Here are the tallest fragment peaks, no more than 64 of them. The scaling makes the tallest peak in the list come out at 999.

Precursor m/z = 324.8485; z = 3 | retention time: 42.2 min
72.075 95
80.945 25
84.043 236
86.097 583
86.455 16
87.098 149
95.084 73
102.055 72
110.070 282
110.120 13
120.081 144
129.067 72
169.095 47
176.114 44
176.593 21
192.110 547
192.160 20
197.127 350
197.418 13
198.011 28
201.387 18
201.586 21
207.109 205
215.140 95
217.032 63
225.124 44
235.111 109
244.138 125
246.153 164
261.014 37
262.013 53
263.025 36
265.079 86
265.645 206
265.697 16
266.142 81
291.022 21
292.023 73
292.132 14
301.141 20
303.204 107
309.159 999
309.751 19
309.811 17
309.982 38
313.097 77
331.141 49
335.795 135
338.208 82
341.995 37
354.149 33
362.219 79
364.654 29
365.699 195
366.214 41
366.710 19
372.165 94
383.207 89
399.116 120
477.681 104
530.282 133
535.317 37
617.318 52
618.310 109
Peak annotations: 246.153 -> y2 +AR, 383.207 -> y3 +H, 192.110 -> y3 2+, 530.282 -> y4 +F, 265.645 -> y4 2+, 617.318 -> y5 +S, 309.159 -> y5 2+, 365.699 -> y6 2+ +L, 244.138 -> y6 3+, 225.124 -> b2-H2O, 338.208 -> b3-H2O, 102.055 -> a1, 215.140 -> a2, 372.165 -> internal SFH, 84.043 -> imm. E-H2O, 86.097 -> imm. L/I, 110.070 -> imm. H, 120.081 -> imm. F
Ranked matches:
#1 EILSFHAR [0.99]
Elemental formula: C44H69N13O12
Precursor mass error: +4.9 ppm
Intensity explained: 59%
Protein match: ABC transporter ATP-binding protein (nosF-1, I3R9L3)
Residues: 95-102
Organism: Haloferax mediterranei
Precursor neutral mass: 971.524 Da
Order taken from the database: E1-I2, A7-R8

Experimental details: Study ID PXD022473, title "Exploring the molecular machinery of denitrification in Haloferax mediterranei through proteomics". Material from Haloferax mediterranei ATCC 33500 was analysed. Sample conditions: strain: R-4 (ATCC 33500); material: membrane fraction (detergent micelles); genotype: wild type; treatment: anaerobic with 50 mM nitrate (denitrifying); time: 6 days anaerobic incubation; medium: 20% salt water with 0.5% yeast extract; extract: Triton X-100 solubilised membrane proteins; method: reversed-phase peptide LC, positive ESI QTOF, Auto MS/MS. Digestion was done with trypsin. For these spectra the fragmentation method was CID.